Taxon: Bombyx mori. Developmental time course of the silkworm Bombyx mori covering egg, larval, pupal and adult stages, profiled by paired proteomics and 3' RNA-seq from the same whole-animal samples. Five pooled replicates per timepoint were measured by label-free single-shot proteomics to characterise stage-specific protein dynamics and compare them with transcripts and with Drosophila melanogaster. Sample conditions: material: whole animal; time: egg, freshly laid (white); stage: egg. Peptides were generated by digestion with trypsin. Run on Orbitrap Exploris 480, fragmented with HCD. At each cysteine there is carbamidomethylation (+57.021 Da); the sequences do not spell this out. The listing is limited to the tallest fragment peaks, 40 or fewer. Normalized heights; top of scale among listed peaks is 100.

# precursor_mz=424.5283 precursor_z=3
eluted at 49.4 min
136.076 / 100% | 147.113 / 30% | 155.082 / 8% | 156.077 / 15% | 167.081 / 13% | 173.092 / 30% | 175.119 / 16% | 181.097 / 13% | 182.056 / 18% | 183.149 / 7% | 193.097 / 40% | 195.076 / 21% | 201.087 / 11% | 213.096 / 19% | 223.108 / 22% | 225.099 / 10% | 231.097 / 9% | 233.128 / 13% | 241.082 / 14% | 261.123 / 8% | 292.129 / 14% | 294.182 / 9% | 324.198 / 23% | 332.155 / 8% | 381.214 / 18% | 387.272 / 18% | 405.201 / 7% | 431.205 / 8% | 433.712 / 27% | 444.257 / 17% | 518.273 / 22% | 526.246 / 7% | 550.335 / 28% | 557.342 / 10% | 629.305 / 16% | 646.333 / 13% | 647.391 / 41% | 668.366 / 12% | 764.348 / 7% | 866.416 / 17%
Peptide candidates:
1) EEFGYQHSFK, 99%
Formula: C59H78N14O18 | Theoretical neutral mass: 1270.5619 Da | Precursor error: +1.0 ppm | Share of listed intensity explained: 38% | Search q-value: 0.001 | Order taken from the database: E1-F3
Peak labels:
136.076 / 100% (Y immonium) | 147.113 / 30% (y1+) | 155.082 / 8% (?) | 156.077 / 15% (?) | 167.081 / 13% (?) | 173.092 / 30% (?) | 175.119 / 16% (?) | 181.097 / 13% (?) | 182.056 / 18% (?) | 183.149 / 7% (?) | 193.097 / 40% (?) | 195.076 / 21% (?) | 201.087 / 11% (?) | 213.096 / 19% (?) | 223.108 / 22% (?) | 225.099 / 10% (?) | 231.097 / 9% (a2+) | 233.128 / 13% (?) | 241.082 / 14% (b2-H2O+) | 261.123 / 8% (?) | 292.129 / 14% (?) | 294.182 / 9% (y2+) | 324.198 / 23% (?) | 332.155 / 8% (?) | 381.214 / 18% (y3+) | 387.272 / 18% (?) | 405.201 / 7% (y6++) | 431.205 / 8% (?) | 433.712 / 27% (y7++) | 444.257 / 17% (?) | 518.273 / 22% (y4+) | 526.246 / 7% (?) | 550.335 / 28% (?) | 557.342 / 10% (?) | 629.305 / 16% (y5-NH3+) | 646.333 / 13% (y5+) | 647.391 / 41% (?) | 668.366 / 12% (?) | 764.348 / 7% (?) | 866.416 / 17% (y7+)